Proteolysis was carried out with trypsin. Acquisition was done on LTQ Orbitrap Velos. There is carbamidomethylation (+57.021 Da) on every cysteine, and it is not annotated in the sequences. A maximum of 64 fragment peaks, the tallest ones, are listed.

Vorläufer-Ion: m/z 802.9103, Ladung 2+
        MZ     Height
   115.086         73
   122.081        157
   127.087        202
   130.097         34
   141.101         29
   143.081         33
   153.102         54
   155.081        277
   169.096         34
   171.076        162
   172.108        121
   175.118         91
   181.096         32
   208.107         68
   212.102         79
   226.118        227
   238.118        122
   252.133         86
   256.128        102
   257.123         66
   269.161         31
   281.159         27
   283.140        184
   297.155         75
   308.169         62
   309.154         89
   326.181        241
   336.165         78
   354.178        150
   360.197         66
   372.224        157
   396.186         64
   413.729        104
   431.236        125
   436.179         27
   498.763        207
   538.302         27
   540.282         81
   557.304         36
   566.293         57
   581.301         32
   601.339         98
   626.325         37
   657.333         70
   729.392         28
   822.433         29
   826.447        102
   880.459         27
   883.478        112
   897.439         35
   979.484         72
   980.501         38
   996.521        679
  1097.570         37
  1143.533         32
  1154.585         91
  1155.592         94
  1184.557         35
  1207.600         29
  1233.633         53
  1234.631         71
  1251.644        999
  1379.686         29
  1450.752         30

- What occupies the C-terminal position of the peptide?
  Residue: arginine (R).

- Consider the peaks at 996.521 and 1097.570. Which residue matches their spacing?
  The gap amounts to 101.049; the matching residue is threonine (T) at residue mass 101.048.

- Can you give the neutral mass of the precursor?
  1603.806 Da; that is (m/z − 1.00728) times 2.

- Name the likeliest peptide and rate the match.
  GPAGAPGTPGPQGISGQR
Confidence: 99%

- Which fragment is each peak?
  175.118 → y_1
360.197 → y_3
996.521 → y_10
498.763 → y_10++
1097.570 → y_11
1154.585 → y_12
1251.644 → y_13
626.325 → y_13++
155.081 → b_2
226.118 → b_3
283.140 → b_4
354.178 → b_5
540.282 → y_11-H2O++
1233.633 → y_13-H2O
208.107 → b_3-H2O
336.165 → b_5-H2O
127.087 → a_2
326.181 → a_5
141.101 → PA-CO internal
169.096 → PA internal
238.118 → PGT-H2O internal
252.133 → PGP internal
256.128 → PGT internal
297.155 → PAGA internal
1155.592 → y_12 iso1
1234.631 → y_13-H2O iso1

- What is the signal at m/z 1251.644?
  m/z 1251.644, ion y_13, the last 13 residues (PGTPGPQGISGQR), charge 1+.

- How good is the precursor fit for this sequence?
  Since the calculated m/z is 802.9106, the error works out to -0.4 ppm.

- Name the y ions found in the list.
  y1, y3, y10, y11, y12 and y13.

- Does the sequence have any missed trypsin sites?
  No missed sites.